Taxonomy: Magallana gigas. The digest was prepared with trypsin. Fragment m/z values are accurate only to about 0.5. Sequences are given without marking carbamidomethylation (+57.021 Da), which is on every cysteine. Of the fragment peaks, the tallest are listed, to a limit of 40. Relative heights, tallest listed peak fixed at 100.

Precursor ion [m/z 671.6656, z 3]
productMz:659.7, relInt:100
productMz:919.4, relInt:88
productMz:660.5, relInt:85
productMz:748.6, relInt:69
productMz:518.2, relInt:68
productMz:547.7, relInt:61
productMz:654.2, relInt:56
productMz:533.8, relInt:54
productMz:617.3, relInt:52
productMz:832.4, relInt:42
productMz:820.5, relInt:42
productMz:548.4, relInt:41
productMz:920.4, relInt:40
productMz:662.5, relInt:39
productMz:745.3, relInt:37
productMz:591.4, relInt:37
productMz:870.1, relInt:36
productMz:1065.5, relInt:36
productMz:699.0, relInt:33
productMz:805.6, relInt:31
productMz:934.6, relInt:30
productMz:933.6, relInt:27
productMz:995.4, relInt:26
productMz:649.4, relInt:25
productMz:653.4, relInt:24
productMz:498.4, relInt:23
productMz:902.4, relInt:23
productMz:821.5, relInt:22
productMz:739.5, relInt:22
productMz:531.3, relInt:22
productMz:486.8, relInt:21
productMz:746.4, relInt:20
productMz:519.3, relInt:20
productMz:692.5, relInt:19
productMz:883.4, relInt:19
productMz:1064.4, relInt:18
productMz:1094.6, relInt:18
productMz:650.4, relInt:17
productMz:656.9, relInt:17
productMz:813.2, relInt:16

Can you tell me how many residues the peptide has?
17 residues in total.

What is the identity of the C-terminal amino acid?
Residue: lysine (K).

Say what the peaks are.
y4 518.2
y5 +V 617.3
y6 +Q 745.3
y7 +S 832.4
y8 +S 919.4
b8 995.4
b8++ 498.4
b9 +V 1094.6
b9++ 547.7
b10++ +S 591.4
b12++ +SQ 699.0
b13++ +V 748.6
b14++ +N 805.6
b15++ +E 870.1
y8-NH3 902.4
b13-H2O++ 739.5
y4 iso1 519.3
y6 iso1 746.4
y8 iso1 920.4

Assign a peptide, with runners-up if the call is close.
SLKEFFENVSSQVNEQK, 0.99

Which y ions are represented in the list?
y4, y5, y6, y7 and y8.

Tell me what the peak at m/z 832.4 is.
m/z: 832.4 | Ion: y7 | Description: the last 7 residues (SQVNEQK), charge 1+

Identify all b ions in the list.
b8, b9, b10, b12, b13, b14 and b15.